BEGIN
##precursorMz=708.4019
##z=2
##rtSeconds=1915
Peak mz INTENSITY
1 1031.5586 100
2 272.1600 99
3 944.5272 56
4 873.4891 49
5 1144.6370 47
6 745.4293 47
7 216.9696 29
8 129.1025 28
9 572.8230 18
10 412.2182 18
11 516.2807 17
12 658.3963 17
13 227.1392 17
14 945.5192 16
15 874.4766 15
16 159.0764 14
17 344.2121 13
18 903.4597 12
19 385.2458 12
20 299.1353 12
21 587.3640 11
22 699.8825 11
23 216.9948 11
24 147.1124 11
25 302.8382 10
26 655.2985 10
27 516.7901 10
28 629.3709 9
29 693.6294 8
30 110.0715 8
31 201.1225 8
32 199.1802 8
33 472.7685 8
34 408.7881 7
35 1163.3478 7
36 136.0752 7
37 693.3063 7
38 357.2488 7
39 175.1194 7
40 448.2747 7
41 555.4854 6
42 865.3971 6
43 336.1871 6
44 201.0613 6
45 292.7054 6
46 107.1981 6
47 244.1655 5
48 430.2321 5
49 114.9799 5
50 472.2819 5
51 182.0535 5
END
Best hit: SAILSAQSAANVRK
Confidence: 0.99
Calculated mass: 1414.7892 Da
Precursor mass error: +0.0 ppm
Share of listed intensity explained: 67%
Backbone bonds with an ion: 9 of 13
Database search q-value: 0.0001
Precursor neutral mass: 1414.789 Da
Order not fixed by the main ion series: S1-A2, A10-R13
Matched peaks: {"y10": 1031.5586, "b3": 272.1600, "y9": 944.5272, "y8": 873.4891, "y11": 1144.6370, "y7": 745.4293, "y1-18": 129.1025, "y11^2": 572.8230, "y10^2": 516.2807, "y6": 658.3963, "b2": 159.0764, "b4": 385.2458, "y5": 587.3640, "precursor-17^2": 699.8825, "y1": 147.1124, "y12^2": 629.3709, "LS internal": 201.1225, "y9^2": 472.7685, "a4": 357.2488, "a3": 244.1655, "b5": 472.2819}

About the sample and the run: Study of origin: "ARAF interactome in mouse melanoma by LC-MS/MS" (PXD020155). Derived from Mus musculus. Recorded for this sample: strain: NRAS-mutated mouse melanoma cells; material: cultured melanoma cells; medium: HAM F-12 with 10% fetal bovine serum; extract: anti-ARAF immunoprecipitation, on-bead tryptic digest. The digest was prepared with trypsin. Acquisition: HCD on Q Exactive HF-X.